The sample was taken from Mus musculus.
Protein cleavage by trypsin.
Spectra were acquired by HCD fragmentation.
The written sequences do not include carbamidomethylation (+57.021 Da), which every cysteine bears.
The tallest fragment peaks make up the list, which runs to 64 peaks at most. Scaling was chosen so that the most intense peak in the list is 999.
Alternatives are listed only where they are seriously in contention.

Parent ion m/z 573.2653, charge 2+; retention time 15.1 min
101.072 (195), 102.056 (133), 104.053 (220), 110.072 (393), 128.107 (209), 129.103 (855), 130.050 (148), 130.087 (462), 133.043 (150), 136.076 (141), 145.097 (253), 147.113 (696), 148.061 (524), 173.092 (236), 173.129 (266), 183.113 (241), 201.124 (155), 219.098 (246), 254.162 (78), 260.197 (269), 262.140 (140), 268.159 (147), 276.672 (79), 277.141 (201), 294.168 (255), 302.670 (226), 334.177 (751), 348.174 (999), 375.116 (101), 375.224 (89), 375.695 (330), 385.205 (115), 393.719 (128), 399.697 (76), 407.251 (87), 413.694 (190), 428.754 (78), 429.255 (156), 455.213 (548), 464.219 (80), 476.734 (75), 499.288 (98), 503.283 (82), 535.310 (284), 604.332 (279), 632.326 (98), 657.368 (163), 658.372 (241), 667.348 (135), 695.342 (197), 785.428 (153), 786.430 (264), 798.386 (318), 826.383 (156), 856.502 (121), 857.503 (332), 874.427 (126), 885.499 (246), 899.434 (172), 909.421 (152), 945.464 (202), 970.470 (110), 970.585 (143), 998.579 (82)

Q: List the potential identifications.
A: HRLQCMTAE
Posterior probability: 99%

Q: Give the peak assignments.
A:
101.07	imm Q
102.06	imm E
104.05	imm M
110.07	imm H
130.05	y1-H2O
133.04	imm C(cam)
148.06	y1
219.10	y2
268.16	b4^2+
277.14	b2-NH3
294.17	b2
348.17	b5^2+
407.25	b3
413.69	b6^2+
455.21	b7-H2O^2+
464.22	b7^2+
535.31	b4
667.35	a5
695.34	b5
798.39	a6
826.38	b6
909.42	b7-H2O
Probably co-isolated: VTANQEQIDK (2+), giving y1 147.11, b2 201.12, y2 262.14, y3 375.22, y4 503.28, y5 632.33, y7 874.43, y8 945.46